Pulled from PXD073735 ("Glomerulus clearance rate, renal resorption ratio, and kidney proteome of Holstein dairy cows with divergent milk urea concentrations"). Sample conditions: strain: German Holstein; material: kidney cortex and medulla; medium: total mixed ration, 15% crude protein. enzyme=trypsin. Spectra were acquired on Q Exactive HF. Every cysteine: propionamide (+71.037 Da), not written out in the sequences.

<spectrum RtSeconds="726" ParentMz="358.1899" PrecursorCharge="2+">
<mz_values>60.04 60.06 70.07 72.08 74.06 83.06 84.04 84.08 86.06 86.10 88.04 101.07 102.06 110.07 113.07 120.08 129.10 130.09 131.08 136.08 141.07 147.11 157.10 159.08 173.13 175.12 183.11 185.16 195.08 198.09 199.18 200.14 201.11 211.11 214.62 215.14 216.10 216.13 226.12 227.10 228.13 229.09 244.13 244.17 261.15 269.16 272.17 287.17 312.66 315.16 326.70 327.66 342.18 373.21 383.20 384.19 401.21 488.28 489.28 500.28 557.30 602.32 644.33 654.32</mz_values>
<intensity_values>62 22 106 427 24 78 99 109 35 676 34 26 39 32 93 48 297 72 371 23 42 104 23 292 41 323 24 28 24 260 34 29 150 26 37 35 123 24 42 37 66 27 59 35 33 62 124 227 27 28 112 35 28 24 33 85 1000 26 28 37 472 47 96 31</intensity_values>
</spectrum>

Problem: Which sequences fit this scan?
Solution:
  ASGVPER: 98%

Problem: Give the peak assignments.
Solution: y3 (401.21) | y5 (557.30) | immonium V (72.08) | a2 (131.08) | y1 (175.12) | int(GV-CO) (129.10) | b2 (159.08) | b3-H2O (198.09) | a4 (287.17) | b3 (216.10) | immonium P (70.07) | immonium E-H2O (84.04) | y6 (644.33) | y3-NH3 (384.19) | immonium S (60.04) | int(SGV) (244.13) | b2-H2O (141.07) | int(SGV-H2O) (226.12) | immonium E (102.06) | y4 (500.28) | int(PE) (227.10) | y3-H2O (383.20) | b4 (315.16) | int(GV) (157.10)

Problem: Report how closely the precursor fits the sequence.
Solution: Computed m/z 358.1903, giving -1.1 ppm error.

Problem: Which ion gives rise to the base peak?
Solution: m/z 401.21 is labelled y3, which refers to the last 3 residues (PER), charge 1+.

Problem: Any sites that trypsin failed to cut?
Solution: No site was missed.

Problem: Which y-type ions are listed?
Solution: y1, y3, y4, y5 and y6.